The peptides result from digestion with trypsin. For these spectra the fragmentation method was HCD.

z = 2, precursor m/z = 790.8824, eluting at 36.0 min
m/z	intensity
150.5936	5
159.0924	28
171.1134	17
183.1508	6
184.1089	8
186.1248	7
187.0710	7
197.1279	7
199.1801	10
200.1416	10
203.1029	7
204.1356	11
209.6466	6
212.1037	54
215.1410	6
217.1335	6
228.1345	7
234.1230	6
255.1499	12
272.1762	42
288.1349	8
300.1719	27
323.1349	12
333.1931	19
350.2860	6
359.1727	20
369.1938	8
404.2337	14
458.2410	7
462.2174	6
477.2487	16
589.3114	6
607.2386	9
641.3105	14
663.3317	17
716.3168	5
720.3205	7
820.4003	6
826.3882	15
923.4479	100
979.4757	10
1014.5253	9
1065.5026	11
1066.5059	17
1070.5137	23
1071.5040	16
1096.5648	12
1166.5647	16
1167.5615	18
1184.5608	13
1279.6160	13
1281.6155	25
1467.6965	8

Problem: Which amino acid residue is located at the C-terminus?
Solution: K = lysine.

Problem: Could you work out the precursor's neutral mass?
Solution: M = (m/z − 1.00728) × 2 = 1579.750 Da.

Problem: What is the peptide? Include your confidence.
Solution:
#1 LGEPNFPYWC(cam)LGK (confidence 99%)

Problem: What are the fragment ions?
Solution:
imm W	159.0924
b2	171.1134
y2-H2O	186.1248
y2	204.1356
PNF internal	359.1727
y4	477.2487
PYWC(cam) internal	607.2386
y10^2	641.3105
y5	663.3317
PYWC(cam)L internal	720.3205
y6	826.3882
y7	923.4479
y8	1070.5137
y9	1184.5608
y10	1281.6155
y12	1467.6965

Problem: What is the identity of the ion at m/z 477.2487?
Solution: The peak at m/z 477.2487 is y4: the last 4 residues (CLGK), charge 1+.